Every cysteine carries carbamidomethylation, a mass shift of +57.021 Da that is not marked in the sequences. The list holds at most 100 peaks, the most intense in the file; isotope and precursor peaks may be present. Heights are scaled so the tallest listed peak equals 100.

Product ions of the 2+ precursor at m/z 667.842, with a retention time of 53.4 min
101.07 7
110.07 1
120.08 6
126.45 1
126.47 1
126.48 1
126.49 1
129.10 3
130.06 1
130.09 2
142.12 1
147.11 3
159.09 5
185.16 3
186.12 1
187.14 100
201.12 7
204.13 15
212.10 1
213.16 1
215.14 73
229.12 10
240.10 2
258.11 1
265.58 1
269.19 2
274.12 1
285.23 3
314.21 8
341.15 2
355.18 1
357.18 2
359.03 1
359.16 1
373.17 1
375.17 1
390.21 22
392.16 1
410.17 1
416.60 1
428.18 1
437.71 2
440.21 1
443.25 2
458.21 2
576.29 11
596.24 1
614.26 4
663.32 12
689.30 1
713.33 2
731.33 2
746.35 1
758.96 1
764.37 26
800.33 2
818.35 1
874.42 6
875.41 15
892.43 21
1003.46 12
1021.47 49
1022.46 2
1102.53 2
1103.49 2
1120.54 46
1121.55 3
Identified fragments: y1 at 147.11, y2 at 204.13, y3 at 390.21, y4 at 576.29, y5 at 663.32, y6 at 764.37, y7 at 892.43, y8 at 1021.47, y9 at 1120.54, b2 at 215.14, b3 at 314.21, b4 at 443.25, y1-H2O at 129.10, y1-NH3 at 130.09, y2-H2O at 186.12, y7-H2O at 874.42, y7-NH3 at 875.41, y7-H2O++ at 437.71, y8-H2O at 1003.46, y9-H2O at 1102.53, a2 at 187.14, internal LV-CO at 185.16, internal VE-CO at 201.12, internal LV at 213.16, internal VE at 229.12, internal EQ-H2O at 240.10, internal EQ at 258.11, internal SW at 274.12, internal EQT-H2O at 341.15, internal VEQ at 357.18, internal EQT at 359.16, internal WW at 373.17, internal TSW at 375.17, Imm-Q at 101.07, Imm-W at 159.09
Top hit: TLVEQTSWWGK
Estimated confidence: almost certain
Other candidates: -
Modifications: none; Calculated mass: 1333.6667 Da; Matched intensity: 91%; Organism: Sordaria macrospora; Order not fixed by the main ion series: T1-L2

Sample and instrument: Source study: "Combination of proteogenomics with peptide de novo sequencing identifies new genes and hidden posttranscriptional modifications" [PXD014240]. The sample is from Sordaria macrospora. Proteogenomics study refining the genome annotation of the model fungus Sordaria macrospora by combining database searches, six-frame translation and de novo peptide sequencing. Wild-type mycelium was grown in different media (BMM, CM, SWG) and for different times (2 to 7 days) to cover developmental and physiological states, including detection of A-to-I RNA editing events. Recorded for this sample: strain: R19027 (wild type); genotype: wild type; genome: PRJNA391581; material: mycelium; time: 7 days; medium: BMM liquid medium; method: trypsin digestion, pH 8. The proteins had been digested by trypsin.